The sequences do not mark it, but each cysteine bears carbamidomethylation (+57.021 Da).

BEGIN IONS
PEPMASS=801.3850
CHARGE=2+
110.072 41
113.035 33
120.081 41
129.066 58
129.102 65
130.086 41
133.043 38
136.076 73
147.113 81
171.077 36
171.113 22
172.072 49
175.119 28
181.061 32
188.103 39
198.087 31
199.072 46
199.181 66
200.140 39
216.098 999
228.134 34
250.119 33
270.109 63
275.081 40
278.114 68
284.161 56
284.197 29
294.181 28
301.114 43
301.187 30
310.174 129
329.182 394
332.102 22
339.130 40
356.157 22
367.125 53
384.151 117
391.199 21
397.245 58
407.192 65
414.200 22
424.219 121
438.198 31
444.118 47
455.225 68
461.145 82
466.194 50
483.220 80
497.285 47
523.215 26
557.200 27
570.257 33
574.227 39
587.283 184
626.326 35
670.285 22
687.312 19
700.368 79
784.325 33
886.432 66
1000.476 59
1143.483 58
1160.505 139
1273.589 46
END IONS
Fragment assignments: 147.113 [y1]; 310.174 [y2]; 424.219 [y3]; 587.283 [y4]; 700.368 [y5]; 886.432 [y7]; 1000.476 [y8]; 1160.505 [y9]; 1273.589 [y10]; 216.098 [b2]; 329.182 [b3]; 129.102 [y1-18]; 130.086 [y1-17]; 407.192 [y3-17]; 570.257 [y4-17]; 1143.483 [y9-17]; 198.087 [b2-18]; 199.072 [b2-17]; 188.103 [a2]; 301.187 [a3]; 172.072 [int. NG]; 200.140 [int. NL-28]; 228.134 [int. NL]; 250.119 [int. YN-28]; 275.081 [int. CN]; 278.114 [int. YN]; 301.114 [int. NGE]; 332.102 [int. CNG]; 391.199 [int. IYN]; 414.200 [int. NGEI]; 461.145 [int. CNGE]; 133.043 [imm. C(cam)]; 136.076 [imm. Y]
Top hit: TNLICNGEIYNYK, very strong
Mods: only the fixed ones; Calculated mass: 1600.7555 Da; Explained intensity: 71%; Cleavages seen: 10 of 12; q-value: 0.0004

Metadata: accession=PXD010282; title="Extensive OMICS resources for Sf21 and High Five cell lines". The study covers Spodoptera frugiperda and Trichoplusia ni. Conditions of this sample: strain: Sf21; material: cells; extract: tryptic peptides, high pH reversed-phase prefractionated; method: MaxQuant Andromeda peak list, HCD FTMS. Digestion protease: trypsin. Multiply charged fragments may be listed at their singly charged m/z, since the data were charge-deconvoluted.